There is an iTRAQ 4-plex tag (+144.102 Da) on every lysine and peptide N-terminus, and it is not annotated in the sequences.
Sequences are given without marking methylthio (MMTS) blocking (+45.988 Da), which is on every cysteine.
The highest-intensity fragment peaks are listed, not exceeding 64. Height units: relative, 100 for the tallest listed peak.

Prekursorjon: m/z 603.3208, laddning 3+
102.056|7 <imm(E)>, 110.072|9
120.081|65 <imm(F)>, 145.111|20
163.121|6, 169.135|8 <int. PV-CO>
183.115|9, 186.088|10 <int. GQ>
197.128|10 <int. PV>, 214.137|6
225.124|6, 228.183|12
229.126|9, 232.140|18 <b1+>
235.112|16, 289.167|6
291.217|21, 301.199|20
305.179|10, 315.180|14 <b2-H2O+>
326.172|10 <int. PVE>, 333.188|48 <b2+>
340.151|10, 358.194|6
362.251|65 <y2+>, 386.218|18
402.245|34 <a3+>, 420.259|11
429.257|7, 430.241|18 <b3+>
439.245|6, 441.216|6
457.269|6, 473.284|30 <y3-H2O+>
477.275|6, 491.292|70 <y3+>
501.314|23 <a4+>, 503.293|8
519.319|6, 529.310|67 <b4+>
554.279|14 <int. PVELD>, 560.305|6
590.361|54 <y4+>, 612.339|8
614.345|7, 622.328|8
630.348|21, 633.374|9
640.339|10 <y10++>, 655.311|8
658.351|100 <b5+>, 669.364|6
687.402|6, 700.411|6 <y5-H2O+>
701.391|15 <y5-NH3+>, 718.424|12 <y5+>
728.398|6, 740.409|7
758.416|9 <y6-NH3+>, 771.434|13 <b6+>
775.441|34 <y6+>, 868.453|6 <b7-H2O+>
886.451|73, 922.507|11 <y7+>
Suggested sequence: STPVELDFGQVEKA (confidence 99%)
Mods: only the fixed ones
Monoisotopic mass: 1806.9607 Da
Precursor mass error: -11.1 ppm
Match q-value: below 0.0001
Protein match: Transcription termination/antitermination protein NusG (nusG, A0A2W1KJN1)
Protein's organism: Acidithiobacillus ferrooxidans
Measured neutral mass: 1806.941 Da

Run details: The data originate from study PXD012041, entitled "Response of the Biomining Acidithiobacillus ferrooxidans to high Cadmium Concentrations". The sample was obtained from Acidithiobacillus ferrooxidans ATCC 53993. Sample details: strain: ATCC 53993; material: cells; itraq mix: control (114), adapted to 100 mM CdSO4 (115), 60 min shock in 75 mM CdSO4 (116). Digestion was done with trypsin. Instrument of acquisition: TripleTOF 5600.